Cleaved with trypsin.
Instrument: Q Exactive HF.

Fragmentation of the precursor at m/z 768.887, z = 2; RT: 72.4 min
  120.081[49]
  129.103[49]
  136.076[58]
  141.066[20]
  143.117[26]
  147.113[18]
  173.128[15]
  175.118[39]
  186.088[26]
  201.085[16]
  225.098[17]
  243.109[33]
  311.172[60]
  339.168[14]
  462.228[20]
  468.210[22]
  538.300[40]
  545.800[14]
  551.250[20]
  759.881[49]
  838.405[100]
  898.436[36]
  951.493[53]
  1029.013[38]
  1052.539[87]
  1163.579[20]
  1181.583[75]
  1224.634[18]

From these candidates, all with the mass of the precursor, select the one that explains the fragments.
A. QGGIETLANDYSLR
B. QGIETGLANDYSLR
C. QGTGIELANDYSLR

A, QGGIETLANDYSLR.

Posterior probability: 99%
Fragment ions: 136.076 (imm. Y); 175.118 (y1); 186.088 (b2); 225.098 (b3-H2O); 243.109 (b3); 339.168 (b4-NH3); 468.210 (b5-NH3); 538.300 (y4); 759.881 (parent-H2O^2+); 838.405 (y7); 951.493 (y8); 1052.539 (y9); 1163.579 (y10-H2O); 1181.583 (y10)